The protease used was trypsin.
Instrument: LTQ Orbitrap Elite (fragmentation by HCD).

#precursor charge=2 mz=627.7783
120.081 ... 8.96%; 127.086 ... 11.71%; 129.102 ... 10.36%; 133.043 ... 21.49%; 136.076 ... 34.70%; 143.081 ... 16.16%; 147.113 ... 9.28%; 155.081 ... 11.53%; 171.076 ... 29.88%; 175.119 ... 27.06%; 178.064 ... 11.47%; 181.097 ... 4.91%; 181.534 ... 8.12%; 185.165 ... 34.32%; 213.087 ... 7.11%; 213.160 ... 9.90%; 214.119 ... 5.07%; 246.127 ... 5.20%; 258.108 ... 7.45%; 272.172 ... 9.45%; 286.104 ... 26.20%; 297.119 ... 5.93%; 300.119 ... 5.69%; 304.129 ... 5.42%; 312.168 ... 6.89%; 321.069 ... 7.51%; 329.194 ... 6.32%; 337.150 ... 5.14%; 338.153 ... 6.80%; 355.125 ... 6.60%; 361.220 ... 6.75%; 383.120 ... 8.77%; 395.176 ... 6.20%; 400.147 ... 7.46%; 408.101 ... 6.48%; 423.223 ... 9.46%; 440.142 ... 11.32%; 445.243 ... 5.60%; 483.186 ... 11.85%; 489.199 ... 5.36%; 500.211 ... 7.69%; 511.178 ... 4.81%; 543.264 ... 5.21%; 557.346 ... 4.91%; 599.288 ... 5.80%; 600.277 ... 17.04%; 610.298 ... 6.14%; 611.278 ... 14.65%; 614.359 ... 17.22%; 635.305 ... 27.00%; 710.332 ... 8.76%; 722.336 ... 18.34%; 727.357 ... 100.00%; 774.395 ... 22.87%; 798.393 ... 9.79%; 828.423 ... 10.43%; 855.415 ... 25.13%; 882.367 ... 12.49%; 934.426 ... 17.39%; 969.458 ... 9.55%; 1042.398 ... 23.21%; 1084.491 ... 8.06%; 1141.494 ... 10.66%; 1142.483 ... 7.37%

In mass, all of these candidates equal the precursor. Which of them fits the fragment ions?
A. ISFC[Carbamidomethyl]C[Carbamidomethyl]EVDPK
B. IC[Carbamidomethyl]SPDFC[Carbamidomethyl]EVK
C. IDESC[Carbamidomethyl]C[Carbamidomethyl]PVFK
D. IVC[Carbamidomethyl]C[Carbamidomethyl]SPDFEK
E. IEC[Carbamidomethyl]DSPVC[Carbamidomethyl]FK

Candidate D, IVC[Carbamidomethyl]C[Carbamidomethyl]SPDFEK. The number of matched b and y ions is 1 for A, 1 for B, 1 for C, 7 for D and 1 for E.

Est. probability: 99%
Matched peaks:
imm(F)	120.081
y1-H2O	129.102
imm(C(cam))	133.043
y1	147.113
a2	185.165
b2	213.160
y3	423.223
y5	635.305
y6	722.336
y7	882.367
y8	1042.398